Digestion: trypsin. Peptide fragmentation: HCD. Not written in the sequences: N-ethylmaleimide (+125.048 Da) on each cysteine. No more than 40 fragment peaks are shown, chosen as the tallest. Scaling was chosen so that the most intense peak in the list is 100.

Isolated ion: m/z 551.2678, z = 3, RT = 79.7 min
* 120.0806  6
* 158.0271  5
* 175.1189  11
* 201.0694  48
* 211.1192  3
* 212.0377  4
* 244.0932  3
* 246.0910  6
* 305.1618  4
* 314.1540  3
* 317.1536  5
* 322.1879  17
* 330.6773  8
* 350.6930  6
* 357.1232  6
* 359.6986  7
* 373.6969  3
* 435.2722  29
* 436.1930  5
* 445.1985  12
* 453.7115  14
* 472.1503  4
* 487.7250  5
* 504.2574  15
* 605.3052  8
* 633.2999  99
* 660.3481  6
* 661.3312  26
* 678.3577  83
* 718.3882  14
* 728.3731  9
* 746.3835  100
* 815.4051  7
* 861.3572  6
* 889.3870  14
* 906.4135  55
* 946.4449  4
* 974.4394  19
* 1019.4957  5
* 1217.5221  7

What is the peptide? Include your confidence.
ARFEELCQDLFR
Confidence: 99%

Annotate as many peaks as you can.
746.3835 [b6+] | 633.2999 [b5+] | 678.3577 [y5+] | 906.4135 [y6+] | 435.2722 [y3+] | 661.3312 [y5-NH3+] | 974.4394 [b7+] | 322.1879 [y2+] | 504.2574 [b4+] | 453.7115 [y6++] | 889.3870 [y6-NH3+] | 718.3882 [a6+] | 445.1985 [y6-NH3++] | 175.1189 [y1+] | 728.3731 [b6-H2O+] | 330.6773 [y5-H2O++] | 605.3052 [a5+] | 1217.5221 [b9+] | 357.1232 [int(CQ)] | 120.0806 [Imm-F] | 660.3481 [y5-H2O+] | 487.7250 [b7++] | 317.1536 [b5++] | 1019.4957 [y7+] | 946.4449 [a7+] | 472.1503 [int(CQD)] | 305.1618 [y2-NH3+] | 373.6969 [b6++] | 211.1192 [b2-NH3+] | 244.0932 [int(QD)]

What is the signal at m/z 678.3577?
At m/z 678.3577: y5+, corresponding to the last 5 residues (QDLFR), charge 1+.

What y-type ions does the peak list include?
y1, y2, y3, y5, y6 and y7.

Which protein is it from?
Heat shock protein 70 family (YALI1_E00115g, A0A1D8NGJ0, Yarrowia lipolytica), residues 341 to 352 (shared; other genes: 13).

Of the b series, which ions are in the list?
b4, b5, b6, b7 and b9.